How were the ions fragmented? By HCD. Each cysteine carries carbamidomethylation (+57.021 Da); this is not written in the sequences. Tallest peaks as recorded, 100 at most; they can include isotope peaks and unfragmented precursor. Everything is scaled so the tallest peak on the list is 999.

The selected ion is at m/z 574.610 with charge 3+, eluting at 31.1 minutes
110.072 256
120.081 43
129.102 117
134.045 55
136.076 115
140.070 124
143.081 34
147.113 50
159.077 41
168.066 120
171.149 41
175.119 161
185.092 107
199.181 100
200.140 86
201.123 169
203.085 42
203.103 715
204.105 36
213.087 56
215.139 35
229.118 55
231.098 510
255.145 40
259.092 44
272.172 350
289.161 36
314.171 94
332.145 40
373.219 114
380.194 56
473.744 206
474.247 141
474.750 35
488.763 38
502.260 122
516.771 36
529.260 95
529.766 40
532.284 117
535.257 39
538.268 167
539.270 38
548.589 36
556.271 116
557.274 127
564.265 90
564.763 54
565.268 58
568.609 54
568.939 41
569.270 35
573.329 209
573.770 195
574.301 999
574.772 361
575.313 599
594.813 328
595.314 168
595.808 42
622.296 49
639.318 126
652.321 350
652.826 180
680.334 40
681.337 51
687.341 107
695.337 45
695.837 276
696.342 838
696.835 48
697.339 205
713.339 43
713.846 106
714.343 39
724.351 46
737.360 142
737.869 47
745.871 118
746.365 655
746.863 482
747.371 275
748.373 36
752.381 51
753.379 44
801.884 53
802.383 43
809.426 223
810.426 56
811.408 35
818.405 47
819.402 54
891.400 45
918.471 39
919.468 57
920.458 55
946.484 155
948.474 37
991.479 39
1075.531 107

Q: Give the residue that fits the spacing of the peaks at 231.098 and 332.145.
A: Observed 101.047, residue mass 101.048, matched to threonine (T).

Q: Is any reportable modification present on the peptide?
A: Yes - deamidation on N5.

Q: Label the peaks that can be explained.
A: 175.119: y1 | 272.172: y2 | 373.219: y3 | 502.260: y4 | 639.318: y5 | 696.342: y6 | 809.426: y7 | 946.484: y8 | 473.744: y8(2+) | 1075.531: y9 | 538.268: y9(2+) | 594.813: y10(2+) | 652.321: y11(2+) | 695.837: y12(2+) | 746.365: y13(2+) | 231.098: b2 | 332.145: b3 | 255.145: y2-NH3 | 622.296: y5-NH3 | 529.260: y9-H2O(2+) | 737.360: y13-H2O(2+) | 801.884: y14-H2O(2+) | 213.087: b2-H2O | 203.103: a2 | 568.609: parent-H2O(3+) | 201.123: internal N(+0.98)L-CO | 229.118: internal N(+0.98)L | 380.194: internal LEH | 110.072: immonium H | 204.105: a2 13C | 474.247: y8(2+) 13C | 474.750: y8(2+) 13C2 | 529.766: y9-H2O(2+) 13C | 568.939: parent-H2O(3+) 13C | 569.270: parent-H2O(3+) 13C2 | 595.314: y10(2+) 13C | 652.826: y11(2+) 13C | 737.869: y13-H2O(2+) 13C | 746.863: y13(2+) 13C | 747.371: y13(2+) 13C2 | 802.383: y14-H2O(2+) 13C | 810.426: y7 13C

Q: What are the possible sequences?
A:
#1 TETSN(+0.98)LEHLGHETPR (99%)

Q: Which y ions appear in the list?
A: y1, y2, y3, y4, y5, y6, y7, y8, y9, y10, y11, y12 and y13.

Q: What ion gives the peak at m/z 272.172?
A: m/z 272.172 is assigned as y2, that is, the last 2 residues (PR), charge 1+.

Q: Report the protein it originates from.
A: N-acetylglucosamine-1-phosphotransferase subunit gamma (GNPTG, Q9UJJ9), residues 274 to 288.